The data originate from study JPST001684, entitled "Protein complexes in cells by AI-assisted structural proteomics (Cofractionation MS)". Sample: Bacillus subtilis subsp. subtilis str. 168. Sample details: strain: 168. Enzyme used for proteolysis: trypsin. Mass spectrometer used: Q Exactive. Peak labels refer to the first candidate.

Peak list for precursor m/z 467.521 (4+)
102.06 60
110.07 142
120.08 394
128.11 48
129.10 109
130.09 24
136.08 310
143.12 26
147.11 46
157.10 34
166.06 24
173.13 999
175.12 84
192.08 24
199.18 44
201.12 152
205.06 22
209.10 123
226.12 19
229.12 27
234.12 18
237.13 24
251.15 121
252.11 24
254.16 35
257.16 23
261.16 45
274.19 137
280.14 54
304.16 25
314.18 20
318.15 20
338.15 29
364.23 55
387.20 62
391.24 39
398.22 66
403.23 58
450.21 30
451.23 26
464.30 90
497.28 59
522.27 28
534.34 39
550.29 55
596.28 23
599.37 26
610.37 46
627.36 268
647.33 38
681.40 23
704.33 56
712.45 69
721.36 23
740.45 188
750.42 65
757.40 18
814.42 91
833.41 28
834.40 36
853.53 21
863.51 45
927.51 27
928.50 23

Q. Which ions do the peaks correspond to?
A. 173.13 [a2]; 136.08 [immonium Y]; 627.36 [int. PRPIY]; 740.45 [int. PRPIYI]; 201.12 [b2]; 110.07 [immonium H]; 129.10 [y1-H2O]; 814.42 [y7]; 464.30 [int. LPRP]; 398.22 [y3]; 750.42 [y7-CH4SO]; 497.28 [y4]; 147.11 [y1]; 610.37 [y5]; 863.51 [y8-CH4SO]; 261.16 [y2]; 254.16 [int. PR]; 927.51 [y8]; 237.13 [int. VH]; 130.09 [y1-NH3]; 252.11 [int. HN]; 205.06 [int. GM[Oxidation]]; 318.15 [int. LGM[Oxidation]]; 757.40 [y6]

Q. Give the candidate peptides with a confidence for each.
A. SLPRPIYILGM[Oxidation]IVHNK - 99%